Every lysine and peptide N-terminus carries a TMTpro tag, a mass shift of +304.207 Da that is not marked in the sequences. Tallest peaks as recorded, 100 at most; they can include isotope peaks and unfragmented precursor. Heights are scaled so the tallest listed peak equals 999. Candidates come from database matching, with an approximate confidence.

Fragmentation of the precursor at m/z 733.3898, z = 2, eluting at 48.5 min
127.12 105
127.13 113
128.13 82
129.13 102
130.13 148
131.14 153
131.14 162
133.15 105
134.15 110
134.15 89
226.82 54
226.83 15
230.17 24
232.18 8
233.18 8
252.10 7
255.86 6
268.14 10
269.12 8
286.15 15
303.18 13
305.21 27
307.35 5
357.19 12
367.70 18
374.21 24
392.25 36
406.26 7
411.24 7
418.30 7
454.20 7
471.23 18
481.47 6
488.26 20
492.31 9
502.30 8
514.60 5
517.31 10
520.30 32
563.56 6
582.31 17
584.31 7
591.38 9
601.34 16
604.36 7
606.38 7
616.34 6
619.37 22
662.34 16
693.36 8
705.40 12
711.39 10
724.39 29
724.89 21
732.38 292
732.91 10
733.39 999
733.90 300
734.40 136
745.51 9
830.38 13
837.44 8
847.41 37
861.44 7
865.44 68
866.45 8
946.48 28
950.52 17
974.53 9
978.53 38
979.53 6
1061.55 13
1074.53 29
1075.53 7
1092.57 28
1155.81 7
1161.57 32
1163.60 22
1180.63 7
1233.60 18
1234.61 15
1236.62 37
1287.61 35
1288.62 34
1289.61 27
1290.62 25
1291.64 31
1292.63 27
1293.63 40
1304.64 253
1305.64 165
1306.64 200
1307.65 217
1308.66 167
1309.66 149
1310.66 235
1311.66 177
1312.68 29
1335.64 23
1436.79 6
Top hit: SQVDMLNAQR (prob. 0.99)
Modifications: only the fixed ones
Explained intensity: 48%
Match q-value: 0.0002
Protein: FHA domain-containing protein (Bd0474, Q6MQJ2)
Organism: Bdellovibrio bacteriovorus
Peak annotations:
127.12	reporter ion
127.13	reporter ion
128.13	reporter ion
129.13	reporter ion
130.13	reporter ion
131.14	reporter ion
131.14	reporter ion
133.15	reporter ion
134.15	reporter ion
134.15	reporter ion
286.15	y2-17
303.18	y2
305.21	intact tag
357.19	y3-17
374.21	y3
392.25	b1
471.23	y4-17
488.26	y4
492.31	a2
502.30	b2-18
520.30	b2
584.31	y5-17
591.38	a3
601.34	y5
619.37	b3
724.39	p-18^2
724.89	p-18^2 isotope
733.39	p^2
830.38	y7-17
837.44	a5
847.41	y7
865.44	b5
866.45	b5 isotope
946.48	y8
978.53	b6
979.53	b6 isotope
1074.53	y9
1075.53	y9 isotope
1092.57	b7
1163.60	b8
Likely also present: TSLSGAELTQR, 2+, precursor 733.91. Ions: y4 517.31, b3 606.38, y8 861.44, b7 950.52, y9 974.53, y10 1061.55

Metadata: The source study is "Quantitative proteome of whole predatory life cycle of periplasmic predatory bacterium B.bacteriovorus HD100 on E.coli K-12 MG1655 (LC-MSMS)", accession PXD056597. Derived from Bdellovibrio bacteriovorus HD100. The sample: strain: HD100 and K-12 MG1655; material: cell pellet; genotype: wild type; medium: Ca/HEPES buffer. Cleavage enzyme: trypsin. Which instrument? Orbitrap Fusion Lumos.